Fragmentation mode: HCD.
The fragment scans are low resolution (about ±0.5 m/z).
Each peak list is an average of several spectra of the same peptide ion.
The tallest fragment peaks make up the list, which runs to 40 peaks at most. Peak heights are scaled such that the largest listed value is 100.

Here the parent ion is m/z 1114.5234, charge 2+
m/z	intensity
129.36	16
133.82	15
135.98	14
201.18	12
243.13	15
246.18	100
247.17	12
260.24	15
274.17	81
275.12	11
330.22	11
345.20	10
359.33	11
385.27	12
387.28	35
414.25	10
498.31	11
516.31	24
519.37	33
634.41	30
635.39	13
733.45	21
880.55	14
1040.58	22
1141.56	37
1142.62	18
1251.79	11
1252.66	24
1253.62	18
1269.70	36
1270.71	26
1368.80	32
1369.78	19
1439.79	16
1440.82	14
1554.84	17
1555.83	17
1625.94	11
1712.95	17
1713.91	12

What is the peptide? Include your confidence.
C(cam)ILESADAVQTC(cam)FVDC(cam)VLK - near certain, 99%

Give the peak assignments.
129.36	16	none
133.82	15	none
135.98	14	none
201.18	12	none
243.13	15	none
246.18	100	a2
247.17	12	none
260.24	15	y2
274.17	81	b2
275.12	11	none
330.22	11	none
345.20	10	none
359.33	11	y3 or a3
385.27	12	none
387.28	35	b3
414.25	10	none
498.31	11	b4-H2O
516.31	24	b4
519.37	33	y4
634.41	30	y5
635.39	13	none
733.45	21	y6
880.55	14	y7
1040.58	22	y8
1141.56	37	y9
1142.62	18	y9 13C
1251.79	11	none
1252.66	24	y10-NH3
1253.62	18	y10-NH3 13C
1269.70	36	y10
1270.71	26	y10 13C
1368.80	32	y11
1369.78	19	y11 13C
1439.79	16	y12
1440.82	14	y12 13C
1554.84	17	y13
1555.83	17	y13 13C
1625.94	11	y14
1712.95	17	y15
1713.91	12	y15 13C

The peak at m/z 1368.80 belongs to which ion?
mz=1368.80; ion=y11; description=the last 11 residues (VQTCFVDCVLK), charge 1+

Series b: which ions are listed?
b2, b3 and b4.

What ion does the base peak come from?
The ion observed at m/z 246.18 is a2. It represents the first 2 residues (CI), charge 1+, minus CO.